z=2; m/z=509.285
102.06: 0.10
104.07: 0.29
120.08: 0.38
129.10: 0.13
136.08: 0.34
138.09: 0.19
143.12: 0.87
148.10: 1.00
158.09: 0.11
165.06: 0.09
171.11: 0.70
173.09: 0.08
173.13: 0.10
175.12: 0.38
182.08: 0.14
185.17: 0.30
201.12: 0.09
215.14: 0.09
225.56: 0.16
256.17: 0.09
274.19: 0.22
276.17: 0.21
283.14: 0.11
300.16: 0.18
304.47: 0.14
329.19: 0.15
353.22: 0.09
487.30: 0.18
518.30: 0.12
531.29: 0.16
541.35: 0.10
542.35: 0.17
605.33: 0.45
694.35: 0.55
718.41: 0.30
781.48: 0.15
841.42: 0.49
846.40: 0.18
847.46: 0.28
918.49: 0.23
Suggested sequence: VAELSLETR - 99%
Mods: none
Chemical formula: C43H76N12O16
Calculated monoisotopic mass: 1016.5502 Da
Intensity explained: 39%
From protein: Gas vesicle protein GvpC (gvpC, A0ACC7S114)
Residues: 19-27
Observed mass: 1016.555 Da
Residues whose order the peaks leave open: L6-E7
Interpreted peaks: 175.12: y1, 276.17: y2, 518.30: y4, 605.33: y5, 718.41: y6, 847.46: y7, 918.49: y8, 171.11: b2, 300.16: b3, 158.09: y1-17, 143.12: a2, 102.06: imm. E

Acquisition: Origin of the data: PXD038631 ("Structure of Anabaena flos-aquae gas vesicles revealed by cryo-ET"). Species of origin: Dolichospermum flos-aquae 04-10. The protein sample was treated with trypsin for digestion. Tandem mass spectra were obtained on Q Exactive HF by means of HCD fragmentation.